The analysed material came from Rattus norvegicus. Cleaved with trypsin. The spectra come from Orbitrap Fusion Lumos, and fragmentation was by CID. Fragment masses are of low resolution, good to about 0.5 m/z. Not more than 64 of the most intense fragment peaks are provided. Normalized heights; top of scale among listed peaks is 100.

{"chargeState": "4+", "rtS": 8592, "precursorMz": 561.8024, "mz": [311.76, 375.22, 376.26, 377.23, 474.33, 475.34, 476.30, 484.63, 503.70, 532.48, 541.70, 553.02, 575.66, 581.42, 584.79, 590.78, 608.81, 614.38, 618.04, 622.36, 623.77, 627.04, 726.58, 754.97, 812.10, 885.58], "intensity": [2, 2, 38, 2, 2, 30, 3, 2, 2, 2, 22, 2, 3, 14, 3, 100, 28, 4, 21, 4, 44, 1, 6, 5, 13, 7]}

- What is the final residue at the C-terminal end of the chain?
  Lysine [K].

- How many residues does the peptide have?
  Residues: 15.

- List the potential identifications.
  (tmt)-FHPEHFLDAQGNFVK(tmt)
Estimated confidence: 99%

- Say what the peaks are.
  376.26 (y1); 475.34 (y2); 622.36 (y3); 726.58 (b10++); 754.97 (b11++); 812.10 (b12++); 541.70 (b12+++); 885.58 (b13++); 590.78 (b13+++); 623.77 (b14+++ or y14+++); 476.30 (y2 isotope)

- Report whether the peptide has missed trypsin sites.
  There are none.

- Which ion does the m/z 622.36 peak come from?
  Peak at m/z 622.36, assigned y3: the last 3 residues (FVK), charge 1+.

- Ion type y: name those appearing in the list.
  y1, y2 and y3.